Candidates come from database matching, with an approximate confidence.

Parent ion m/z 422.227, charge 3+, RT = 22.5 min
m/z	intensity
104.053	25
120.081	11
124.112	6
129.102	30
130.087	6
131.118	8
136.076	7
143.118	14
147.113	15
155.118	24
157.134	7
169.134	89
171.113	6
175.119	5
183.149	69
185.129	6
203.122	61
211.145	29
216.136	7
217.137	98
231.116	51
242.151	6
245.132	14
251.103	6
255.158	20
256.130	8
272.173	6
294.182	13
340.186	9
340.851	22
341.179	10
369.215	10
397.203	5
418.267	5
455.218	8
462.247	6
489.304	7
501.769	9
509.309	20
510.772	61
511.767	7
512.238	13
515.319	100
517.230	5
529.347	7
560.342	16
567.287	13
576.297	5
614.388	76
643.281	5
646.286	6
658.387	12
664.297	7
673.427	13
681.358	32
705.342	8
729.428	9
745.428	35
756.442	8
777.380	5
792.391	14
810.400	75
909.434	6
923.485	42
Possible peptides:
* IMPLEGDSKFK (near certain)
Modified residues: none
Formula: C57H93N13O17S
Monoisotopic mass: 1263.6533 Da
Explained intensity: 42%
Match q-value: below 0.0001
Protein: Phosphoglycerate dehydrogenase (Celly_2991, F0RCS6)
Protein positions: 123-133
Protein's organism: Cellulophaga lytica
Neutral mass: 1263.659 Da
Peak labels:
104.053	25	imm. M
120.081	11	imm. F
124.112	6	unknown
129.102	30	y1-18
130.087	6	y1-17
131.118	8	unknown
136.076	7	unknown
143.118	14	unknown
147.113	15	y1
155.118	24	unknown
157.134	7	unknown
169.134	89	unknown
171.113	6	unknown
175.119	5	unknown
183.149	69	unknown
185.129	6	unknown
203.122	61	unknown
211.145	29	unknown
216.136	7	unknown
217.137	98	a2
231.116	51	unknown
242.151	6	unknown
245.132	14	b2
251.103	6	unknown
255.158	20	y4^2+
256.130	8	unknown
272.173	6	unknown
294.182	13	y2
340.186	9	internal-PLE
340.851	22	y9^3+
341.179	10	y6^2+
369.215	10	unknown
397.203	5	unknown
418.267	5	unknown
455.218	8	unknown
462.247	6	y8^2+
489.304	7	unknown
501.769	9	y9-18^2+
509.309	20	y4
510.772	61	y9^2+
511.767	7	unknown
512.238	13	internal-PLEGD
515.319	100	unknown
517.230	5	unknown
529.347	7	unknown
560.342	16	unknown
567.287	13	y10-18^2+
576.297	5	y10^2+
614.388	76	unknown
643.281	5	unknown
646.286	6	unknown
658.387	12	unknown
664.297	7	unknown
673.427	13	unknown
681.358	32	y6
705.342	8	unknown
729.428	9	unknown
745.428	35	unknown
756.442	8	unknown
777.380	5	unknown
792.391	14	y7-18
810.400	75	y7
909.434	6	unknown
923.485	42	y8
Likely also present: VMVPSALK (2+), giving 231.116: b2; 418.267: y4; 515.319: y5; 614.388: y6; 745.428: y7

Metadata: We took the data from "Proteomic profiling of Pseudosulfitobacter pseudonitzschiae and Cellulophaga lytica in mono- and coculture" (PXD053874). Organisms in this study: Cellulophaga lytica and Pseudosulfitobacter pseudonitzschiae. Experimental condition: material: cells from agar colonies; medium: RMAR agar (1.2% agar). Enzyme used for proteolysis: trypsin. Which instrument and fragmentation? Orbitrap Exploris 480 and HCD.